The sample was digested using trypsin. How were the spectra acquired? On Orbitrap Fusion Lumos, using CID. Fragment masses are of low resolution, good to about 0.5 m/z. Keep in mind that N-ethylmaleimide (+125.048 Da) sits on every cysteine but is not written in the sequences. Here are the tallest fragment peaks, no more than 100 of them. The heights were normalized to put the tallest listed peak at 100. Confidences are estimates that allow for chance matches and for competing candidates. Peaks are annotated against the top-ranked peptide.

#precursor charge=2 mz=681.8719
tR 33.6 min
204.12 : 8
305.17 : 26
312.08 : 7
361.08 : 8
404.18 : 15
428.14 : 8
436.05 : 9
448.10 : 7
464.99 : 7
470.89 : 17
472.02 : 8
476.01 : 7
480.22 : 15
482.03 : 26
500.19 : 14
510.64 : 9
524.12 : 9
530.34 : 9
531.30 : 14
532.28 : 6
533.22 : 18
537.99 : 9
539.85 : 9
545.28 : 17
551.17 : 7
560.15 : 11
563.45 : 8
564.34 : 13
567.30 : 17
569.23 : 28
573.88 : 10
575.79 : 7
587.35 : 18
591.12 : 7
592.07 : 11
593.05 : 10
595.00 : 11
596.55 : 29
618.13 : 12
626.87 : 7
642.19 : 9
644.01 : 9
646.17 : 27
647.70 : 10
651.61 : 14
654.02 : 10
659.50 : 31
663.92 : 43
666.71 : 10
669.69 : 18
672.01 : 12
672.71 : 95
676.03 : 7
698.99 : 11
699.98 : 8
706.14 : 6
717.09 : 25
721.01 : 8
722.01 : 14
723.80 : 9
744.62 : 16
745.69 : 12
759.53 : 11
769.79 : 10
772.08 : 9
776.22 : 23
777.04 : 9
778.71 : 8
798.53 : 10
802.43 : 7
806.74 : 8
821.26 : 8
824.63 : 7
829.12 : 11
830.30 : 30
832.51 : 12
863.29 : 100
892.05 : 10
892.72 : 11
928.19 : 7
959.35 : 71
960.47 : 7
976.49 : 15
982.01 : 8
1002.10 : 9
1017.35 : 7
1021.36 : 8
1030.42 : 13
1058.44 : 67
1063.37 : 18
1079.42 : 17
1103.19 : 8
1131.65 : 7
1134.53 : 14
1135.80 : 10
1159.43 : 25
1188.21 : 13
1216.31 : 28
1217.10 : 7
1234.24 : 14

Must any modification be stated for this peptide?
Nope.

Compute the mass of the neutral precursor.
Mass (neutral) 1361.729 Da, computed as (m/z − 1.00728) × 2.

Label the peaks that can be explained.
y2 204.12, y3 305.17, y4 404.18, y5 533.22, y6 646.17, y9 1021.36, b4 470.89, b5 618.13, b6 717.09, b7 830.30, b8 959.35, b9 1058.44, b10 1159.43, b11 1216.31, a7 802.43, precursor-H2O^2 672.71, b8 iso1 960.47

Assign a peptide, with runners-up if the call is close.
ARNEFVLEVTGK (prob. 99%)

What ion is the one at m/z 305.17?
The peak at m/z 305.17 comes from y3, that is, the last 3 residues (TGK), charge 1+.

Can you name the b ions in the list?
b4, b5, b6, b7, b8, b9, b10 and b11.

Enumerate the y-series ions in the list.
y2, y3, y4, y5, y6 and y9.

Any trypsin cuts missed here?
missed=1; after R2.